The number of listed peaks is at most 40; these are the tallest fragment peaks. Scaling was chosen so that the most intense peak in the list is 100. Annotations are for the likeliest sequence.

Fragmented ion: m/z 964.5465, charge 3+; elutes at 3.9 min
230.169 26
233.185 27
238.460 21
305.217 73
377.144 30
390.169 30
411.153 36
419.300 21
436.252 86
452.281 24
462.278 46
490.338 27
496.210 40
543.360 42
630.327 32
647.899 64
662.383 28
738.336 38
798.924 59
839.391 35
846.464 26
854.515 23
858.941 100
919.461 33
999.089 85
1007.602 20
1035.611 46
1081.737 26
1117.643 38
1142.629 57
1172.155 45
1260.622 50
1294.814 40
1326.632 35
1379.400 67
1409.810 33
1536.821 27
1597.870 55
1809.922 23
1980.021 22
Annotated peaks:
1294.814 y6
647.899 y6(2+)
1409.810 y7 +D
1172.155 y13(2+)
436.252 b1 +[+304.2071]-M
1597.870 b9
1809.922 b11 +PD
305.217 tag ion
Matches:
* [+304.2071]-MLGGEEEK[+304.2071]DPDAQK[+304.2071]K[+304.2071] (very likely)
Modifications: a TMTpro tag on the N-terminus, a TMTpro tag on K8, a TMTpro tag on K14 and a TMTpro tag on K15 | Molecular formula: C101[13C]28H215N23[15N]8O39S | Error: -1.4 ppm | Explained intensity: 26% | Backbone bonds with an ion: 5 of 14 | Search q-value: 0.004 | Neutral mass: 2890.618 Da

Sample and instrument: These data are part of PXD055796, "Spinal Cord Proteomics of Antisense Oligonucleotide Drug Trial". This sample is of Homo sapiens origin. Conditions of this sample: run type: fraction series; material: spinal cord tissue; extract: high-pH reversed-phase peptide fraction; fraction: 86. Peptides were generated by digestion with trypsin. Instrument: Orbitrap Astral, HCD.